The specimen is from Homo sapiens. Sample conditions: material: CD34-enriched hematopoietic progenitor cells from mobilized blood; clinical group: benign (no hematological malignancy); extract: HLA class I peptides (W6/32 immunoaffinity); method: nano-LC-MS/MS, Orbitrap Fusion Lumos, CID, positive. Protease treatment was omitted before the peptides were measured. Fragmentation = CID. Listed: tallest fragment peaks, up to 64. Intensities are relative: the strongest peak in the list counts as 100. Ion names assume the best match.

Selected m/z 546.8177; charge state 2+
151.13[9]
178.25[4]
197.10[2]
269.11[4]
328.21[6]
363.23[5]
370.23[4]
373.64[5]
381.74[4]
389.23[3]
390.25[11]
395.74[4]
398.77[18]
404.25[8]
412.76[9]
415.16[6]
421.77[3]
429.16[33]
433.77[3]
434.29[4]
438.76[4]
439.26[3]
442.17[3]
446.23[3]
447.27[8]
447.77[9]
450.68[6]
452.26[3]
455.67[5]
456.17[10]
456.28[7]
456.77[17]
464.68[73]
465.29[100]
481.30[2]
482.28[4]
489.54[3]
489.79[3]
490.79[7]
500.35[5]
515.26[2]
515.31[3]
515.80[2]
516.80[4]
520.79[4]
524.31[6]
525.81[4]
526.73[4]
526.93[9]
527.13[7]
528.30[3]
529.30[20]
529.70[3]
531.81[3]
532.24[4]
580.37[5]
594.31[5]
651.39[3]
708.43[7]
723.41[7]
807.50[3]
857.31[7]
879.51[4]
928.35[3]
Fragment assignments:
269.11	y2
723.41	y6
879.51	y7
370.23	b3
363.23	b6 2+
412.76	b7 2+
456.28	b8 2+
197.10	b2-NH3
481.30	b4-NH3
580.37	b5-NH3
708.43	b6-NH3
807.50	b7-NH3
404.25	b7-NH3 2+
447.27	b8-H2O 2+
447.77	b8-NH3 2+
Putative peptide: GRRKVQVSY [99%]
PTMs: none
Chemical formula: C47H81N17O13
Error: +0.8 ppm
Backbone bonds with an ion: 5 of 8
Source protein: WD repeat-containing protein 48 (WDR48, Q8TAF3)
Species: Homo sapiens
Precursor neutral mass: 1091.621 Da